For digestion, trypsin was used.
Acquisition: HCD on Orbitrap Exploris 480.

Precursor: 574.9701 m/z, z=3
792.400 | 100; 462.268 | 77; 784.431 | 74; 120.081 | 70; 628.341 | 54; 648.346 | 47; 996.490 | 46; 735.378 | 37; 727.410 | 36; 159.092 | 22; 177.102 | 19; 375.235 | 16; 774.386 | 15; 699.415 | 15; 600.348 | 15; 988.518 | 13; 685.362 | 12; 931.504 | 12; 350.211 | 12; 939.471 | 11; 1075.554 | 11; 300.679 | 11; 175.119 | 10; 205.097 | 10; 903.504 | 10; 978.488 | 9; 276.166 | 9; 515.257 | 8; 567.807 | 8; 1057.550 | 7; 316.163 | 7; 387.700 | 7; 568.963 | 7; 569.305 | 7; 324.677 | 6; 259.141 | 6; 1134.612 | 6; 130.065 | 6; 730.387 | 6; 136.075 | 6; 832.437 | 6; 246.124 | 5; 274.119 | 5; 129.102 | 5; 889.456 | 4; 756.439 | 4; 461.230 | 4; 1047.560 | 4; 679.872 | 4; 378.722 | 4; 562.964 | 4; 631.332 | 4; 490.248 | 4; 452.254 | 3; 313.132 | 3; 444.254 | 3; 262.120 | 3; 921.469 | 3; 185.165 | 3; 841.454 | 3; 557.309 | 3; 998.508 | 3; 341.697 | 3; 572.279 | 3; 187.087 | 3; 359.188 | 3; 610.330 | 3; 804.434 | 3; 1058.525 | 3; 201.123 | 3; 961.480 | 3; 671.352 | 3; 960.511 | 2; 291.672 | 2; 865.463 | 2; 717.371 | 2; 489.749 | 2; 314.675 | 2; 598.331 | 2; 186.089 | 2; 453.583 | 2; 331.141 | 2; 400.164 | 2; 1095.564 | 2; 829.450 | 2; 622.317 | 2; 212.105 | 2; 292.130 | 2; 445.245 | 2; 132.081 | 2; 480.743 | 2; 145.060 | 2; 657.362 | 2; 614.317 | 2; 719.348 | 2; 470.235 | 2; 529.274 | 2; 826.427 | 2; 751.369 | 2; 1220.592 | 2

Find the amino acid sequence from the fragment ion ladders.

Taking the precursor at m/z 574.9701 with its charge of 3+, we get a neutral mass of 1721.888 Da.

y ladder from the C-terminus, baseline water + proton = 19.018:
y1 175.119: +156.101 = R
y2 276.166: +101.047 = T
y3 375.235: +99.069 = V
y4 462.268: +87.033 = S
y5 648.346: +186.078 = W
y6 735.378: +87.032 = S
y7 792.400: +57.022 = G
y8 939.471: +147.071 = F
y9 996.490: +57.019 = G
y10 1095.564: +99.074 = V
The whole peptide (MH+) lies 627.33 above the last y ion, matching residues left unassigned

For the b series, read from the N-terminus and start from a proton (1.007):
b 515.257: +514.250 = residues left unassigned
b 628.341: +113.084 = L/I
b 727.410: +99.069 = V
b 784.431: +57.021 = G
b 931.504: +147.073 = F
b 988.518: +57.014 = G
b 1075.554: +87.036 = S

Result: [514.250 Da]LVGFGSWSVTR, incomplete where a mass is shown. L stands for leucine or isoleucine, which have the same mass.

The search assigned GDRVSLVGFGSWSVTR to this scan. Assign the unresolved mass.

514.250 = GDRVS (calculated 514.250)
Its calculated mass is 1721.885 Da, and the precursor gives 1721.888.

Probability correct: 0.99
Explained peaks: 792.40 (y7), 462.27 (y4), 784.43 (b8), 120.08 (imm F), 628.34 (b6), 648.35 (y5), 996.49 (y9), 735.38 (y6), 727.41 (b7), 159.09 (imm W), 177.10 (GF-CO internal), 375.24 (y3), 774.39 (y7-H2O), 699.42 (a7), 600.35 (a6), 988.52 (b10), 931.50 (b9), 939.47 (y8), 1075.55 (b11), 175.12 (y1), 205.10 (GF internal), 903.50 (a9), 978.49 (y9-H2O), 276.17 (y2), 515.26 (b5), 1057.55 (b11-H2O), 316.16 (y5-NH3 2+), 387.70 (y7-H2O 2+), 568.96 (prec-H2O 3+), 324.68 (y5 2+), 259.14 (y2-NH3), 246.12 (SW-CO internal), 274.12 (SW internal), 756.44 (a8), 461.23 (y8-H2O 2+), 1047.56 (a11), 313.13 (GSW-H2O internal), 444.25 (y4-H2O), 262.12 (GFG internal), 359.19 (y6-H2O 2+), 610.33 (b6-H2O), 1058.53 (b11-NH3), 201.12 (SL internal), 717.37 (y6-H2O), 314.68 (b6 2+), 331.14 (GSW internal), 1095.56 (y10), 622.32 (b12-H2O 2+), 292.13 (FGS internal), 445.25 (y4-NH3), 145.06 (a2), 470.24 (y8 2+), 529.27 (b11-H2O 2+)